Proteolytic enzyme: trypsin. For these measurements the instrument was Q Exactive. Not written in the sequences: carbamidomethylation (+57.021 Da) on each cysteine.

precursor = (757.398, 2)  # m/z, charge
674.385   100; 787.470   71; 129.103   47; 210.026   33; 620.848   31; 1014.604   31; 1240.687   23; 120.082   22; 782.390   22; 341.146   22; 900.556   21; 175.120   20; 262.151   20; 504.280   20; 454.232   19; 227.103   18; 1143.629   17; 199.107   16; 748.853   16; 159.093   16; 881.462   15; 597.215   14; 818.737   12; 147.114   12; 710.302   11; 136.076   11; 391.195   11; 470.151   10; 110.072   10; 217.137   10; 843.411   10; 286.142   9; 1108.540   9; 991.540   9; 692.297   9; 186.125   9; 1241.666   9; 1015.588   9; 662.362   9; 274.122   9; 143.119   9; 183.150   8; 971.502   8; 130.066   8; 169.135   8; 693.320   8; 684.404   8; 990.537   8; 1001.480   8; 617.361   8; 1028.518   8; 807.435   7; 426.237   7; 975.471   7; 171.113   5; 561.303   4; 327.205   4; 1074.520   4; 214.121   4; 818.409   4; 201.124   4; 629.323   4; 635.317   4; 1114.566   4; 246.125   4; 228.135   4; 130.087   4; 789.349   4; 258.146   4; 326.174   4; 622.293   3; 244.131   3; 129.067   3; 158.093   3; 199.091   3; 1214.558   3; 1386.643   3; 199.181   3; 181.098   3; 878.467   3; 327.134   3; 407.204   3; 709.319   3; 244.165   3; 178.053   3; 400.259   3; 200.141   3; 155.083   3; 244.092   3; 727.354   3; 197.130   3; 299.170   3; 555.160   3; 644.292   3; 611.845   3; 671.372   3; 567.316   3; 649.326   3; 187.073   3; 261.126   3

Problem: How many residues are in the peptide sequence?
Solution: 14 amino acid residues.

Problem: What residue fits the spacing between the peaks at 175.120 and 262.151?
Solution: The difference is 87.031, which corresponds to serine (S), residue mass 87.032.

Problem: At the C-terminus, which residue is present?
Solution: Arginine (R)

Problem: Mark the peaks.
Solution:
y1 175.120
y2 262.151
y3 391.195
y4 504.280
y5 617.361
y6 674.385
y7 787.470
y8 900.556
y9 1014.604
y10 1143.629
y11 1240.687
y11²⁺ 620.848
y12²⁺ 671.372
y1-NH3 158.093
y11-H2O²⁺ 611.845
y12-H2O²⁺ 662.362
b6-NH3 597.215
b7-H2O 709.319
b7-NH3 710.302
PEN internal 341.146
PENL internal 454.232
PENLI internal 567.316

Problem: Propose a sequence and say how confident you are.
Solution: GDTPENLIGLLESR
ID confidence: 99%
Another precursor seems to contribute: QGDADFVFLDMTR (2+), giving y5 635.317, y6 782.390, y7 881.462, y12 1386.643